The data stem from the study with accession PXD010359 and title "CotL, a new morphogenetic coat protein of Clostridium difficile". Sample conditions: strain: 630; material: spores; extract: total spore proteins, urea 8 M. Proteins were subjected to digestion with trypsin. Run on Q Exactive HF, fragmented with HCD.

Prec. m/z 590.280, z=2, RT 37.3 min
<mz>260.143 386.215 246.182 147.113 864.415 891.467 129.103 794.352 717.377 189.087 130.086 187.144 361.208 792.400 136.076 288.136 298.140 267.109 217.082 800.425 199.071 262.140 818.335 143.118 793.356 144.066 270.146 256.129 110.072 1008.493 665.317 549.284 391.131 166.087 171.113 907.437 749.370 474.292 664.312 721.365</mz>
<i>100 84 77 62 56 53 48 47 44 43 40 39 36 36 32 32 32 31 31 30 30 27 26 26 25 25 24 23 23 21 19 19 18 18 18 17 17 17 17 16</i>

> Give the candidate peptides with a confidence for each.
DTVM[Oxidation]NEIDVK (firm)

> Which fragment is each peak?
147.113 y1+
246.182 y2+
361.208 y3+
474.292 y4+
717.377 y6+
864.415 y7+
217.082 b2+
129.103 y1-H2O+
130.086 y1-NH3+
199.071 b2-H2O+
298.140 b3-H2O+
189.087 a2+
391.131 M[Oxidation]NE internal

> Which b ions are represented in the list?
b2.

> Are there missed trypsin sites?
No missed sites.

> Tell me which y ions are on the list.
y1, y2, y3, y4, y6 and y7.